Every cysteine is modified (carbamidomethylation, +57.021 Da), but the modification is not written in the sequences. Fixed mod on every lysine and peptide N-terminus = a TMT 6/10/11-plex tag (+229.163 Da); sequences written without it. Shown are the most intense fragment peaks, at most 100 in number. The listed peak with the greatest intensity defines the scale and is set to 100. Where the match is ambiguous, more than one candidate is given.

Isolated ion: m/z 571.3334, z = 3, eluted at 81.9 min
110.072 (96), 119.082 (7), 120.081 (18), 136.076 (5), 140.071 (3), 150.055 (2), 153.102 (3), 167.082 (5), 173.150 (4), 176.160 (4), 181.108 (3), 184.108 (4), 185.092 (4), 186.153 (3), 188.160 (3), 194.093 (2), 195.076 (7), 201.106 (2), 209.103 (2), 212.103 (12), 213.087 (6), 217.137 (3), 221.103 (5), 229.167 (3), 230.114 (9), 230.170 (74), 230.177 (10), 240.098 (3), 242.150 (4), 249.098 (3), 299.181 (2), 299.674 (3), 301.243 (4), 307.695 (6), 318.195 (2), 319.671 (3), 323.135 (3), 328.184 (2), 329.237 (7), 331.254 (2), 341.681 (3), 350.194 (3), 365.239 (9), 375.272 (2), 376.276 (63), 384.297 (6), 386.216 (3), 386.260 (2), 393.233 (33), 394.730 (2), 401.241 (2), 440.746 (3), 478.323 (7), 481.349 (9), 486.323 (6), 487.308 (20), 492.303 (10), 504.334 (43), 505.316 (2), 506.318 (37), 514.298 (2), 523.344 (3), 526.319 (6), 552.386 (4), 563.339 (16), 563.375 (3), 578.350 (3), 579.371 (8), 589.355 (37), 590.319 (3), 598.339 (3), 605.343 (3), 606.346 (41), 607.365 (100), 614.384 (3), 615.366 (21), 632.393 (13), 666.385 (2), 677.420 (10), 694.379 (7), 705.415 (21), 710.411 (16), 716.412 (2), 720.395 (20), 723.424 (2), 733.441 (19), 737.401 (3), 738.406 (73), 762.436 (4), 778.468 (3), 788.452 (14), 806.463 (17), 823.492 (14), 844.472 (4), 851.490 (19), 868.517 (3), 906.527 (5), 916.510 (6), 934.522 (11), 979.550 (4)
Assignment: YLTMLQTQQK
Confidence: secure
Runners-up: none
Mass error: +2.3 ppm; Share of listed intensity explained: 58%; Cleavages seen: 9 of 9; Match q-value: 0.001; Protein's organism: Homo sapiens; Precursor neutral mass: 1710.978 Da; Residues the ladder does not order: none
Ion assignments: {"376.28": "y1", "504.33": "y2", "632.39": "y3", "733.44": "y4", "393.23": "b1", "506.32": "b2", "607.37": "b3", "738.41": "b4", "851.49": "b5", "979.55": "b6", "486.32": "y2-H2O", "487.31": "y2-NH3", "614.38": "y3-H2O", "615.37": "y3-NH3", "716.41": "y4-NH3", "844.47": "y5-NH3", "589.36": "b3-H2O", "720.40": "b4-H2O", "365.24": "a1", "478.32": "a2", "579.37": "a3", "710.41": "a4", "823.49": "a5", "212.10": "int. QT-H2O", "230.11": "int. QT", "242.15": "int. LQ", "136.08": "immonium Y", "230.17": "whole tag"}

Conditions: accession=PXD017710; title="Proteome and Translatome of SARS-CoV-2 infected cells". The sample was obtained from Homo sapiens. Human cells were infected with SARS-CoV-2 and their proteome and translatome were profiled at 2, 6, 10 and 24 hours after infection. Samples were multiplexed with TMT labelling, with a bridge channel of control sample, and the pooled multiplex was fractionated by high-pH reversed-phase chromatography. The sample: run type: fraction series; material: cells; fraction: 7. enzyme=trypsin. Recorded with HCD fragmentation (instrument: Q Exactive HF).